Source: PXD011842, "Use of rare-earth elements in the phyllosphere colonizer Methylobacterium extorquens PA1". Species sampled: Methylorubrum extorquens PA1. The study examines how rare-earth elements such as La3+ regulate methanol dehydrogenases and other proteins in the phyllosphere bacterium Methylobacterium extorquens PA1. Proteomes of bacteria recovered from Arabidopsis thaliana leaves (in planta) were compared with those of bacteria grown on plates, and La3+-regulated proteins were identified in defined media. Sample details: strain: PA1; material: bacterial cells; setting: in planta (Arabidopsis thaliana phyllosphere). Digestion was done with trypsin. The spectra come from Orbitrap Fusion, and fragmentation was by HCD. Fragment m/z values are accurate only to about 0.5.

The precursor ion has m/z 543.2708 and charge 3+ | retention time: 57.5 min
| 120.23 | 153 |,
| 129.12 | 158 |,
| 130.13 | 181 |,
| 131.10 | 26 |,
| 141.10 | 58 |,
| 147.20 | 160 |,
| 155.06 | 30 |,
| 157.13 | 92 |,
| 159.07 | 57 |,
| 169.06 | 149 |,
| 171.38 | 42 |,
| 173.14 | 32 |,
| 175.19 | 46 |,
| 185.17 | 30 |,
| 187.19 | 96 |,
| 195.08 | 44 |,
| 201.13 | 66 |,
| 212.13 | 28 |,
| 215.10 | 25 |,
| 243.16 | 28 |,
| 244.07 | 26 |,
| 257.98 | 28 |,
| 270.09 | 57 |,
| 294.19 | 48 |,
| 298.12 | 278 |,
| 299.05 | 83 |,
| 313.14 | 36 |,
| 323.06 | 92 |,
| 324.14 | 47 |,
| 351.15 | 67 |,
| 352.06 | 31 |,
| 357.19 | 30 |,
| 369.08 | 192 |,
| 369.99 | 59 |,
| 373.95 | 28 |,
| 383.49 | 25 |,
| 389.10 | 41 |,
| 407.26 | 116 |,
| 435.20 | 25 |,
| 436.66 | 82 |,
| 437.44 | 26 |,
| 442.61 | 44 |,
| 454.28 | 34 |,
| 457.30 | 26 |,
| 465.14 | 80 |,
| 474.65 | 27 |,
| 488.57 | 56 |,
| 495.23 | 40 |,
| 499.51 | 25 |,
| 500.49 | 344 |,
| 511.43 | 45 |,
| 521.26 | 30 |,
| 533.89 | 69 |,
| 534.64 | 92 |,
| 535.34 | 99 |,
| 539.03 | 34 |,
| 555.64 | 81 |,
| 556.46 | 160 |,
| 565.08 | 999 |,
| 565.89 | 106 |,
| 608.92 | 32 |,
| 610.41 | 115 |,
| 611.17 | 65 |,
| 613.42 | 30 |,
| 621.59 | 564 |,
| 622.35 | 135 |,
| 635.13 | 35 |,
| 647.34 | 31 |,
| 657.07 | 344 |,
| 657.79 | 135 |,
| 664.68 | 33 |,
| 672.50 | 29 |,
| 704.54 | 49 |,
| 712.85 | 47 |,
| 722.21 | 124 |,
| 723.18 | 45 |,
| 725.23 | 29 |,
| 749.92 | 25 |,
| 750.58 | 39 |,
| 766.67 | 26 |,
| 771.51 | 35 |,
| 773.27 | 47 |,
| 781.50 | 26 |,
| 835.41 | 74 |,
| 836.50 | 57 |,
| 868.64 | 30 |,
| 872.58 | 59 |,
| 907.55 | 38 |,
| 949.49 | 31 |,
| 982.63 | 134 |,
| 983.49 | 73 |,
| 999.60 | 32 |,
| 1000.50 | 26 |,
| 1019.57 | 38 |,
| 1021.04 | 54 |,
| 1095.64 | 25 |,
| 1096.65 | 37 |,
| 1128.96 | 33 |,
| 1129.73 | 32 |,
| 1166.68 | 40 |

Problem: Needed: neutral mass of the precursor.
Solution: It is 1626.791 Da, since (m/z − 1.00728) × 3 gives that value.

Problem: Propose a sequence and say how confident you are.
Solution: EGEAIEAYRSDLFK
Match probability: 99%

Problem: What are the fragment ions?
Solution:
immonium F 120.23
y1-H2O 129.12
y1-NH3 130.13
y1 147.20
b2-H2O 169.06
b2 187.19
y2 294.19
b3-H2O 298.12
b4-H2O 369.08
b4-H2O 13C 369.99
y3 407.26
y9^2 565.08
y10^2 621.59
y11^2 657.07
y8-NH3 982.63
y8-NH3 13C 983.49
y8 999.60
y8 13C 1000.50
b9 1019.57

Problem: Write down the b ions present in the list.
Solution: b2 and b9.

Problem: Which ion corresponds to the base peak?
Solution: At m/z 565.08: y9^2, corresponding to the last 9 residues (EAYRSDLFK), charge 2+.

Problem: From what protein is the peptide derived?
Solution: HAD family hydrolase (BK022_23540, A0A1S1P0Z0), residues 67 to 80; it is shared, with other genes numbering 2.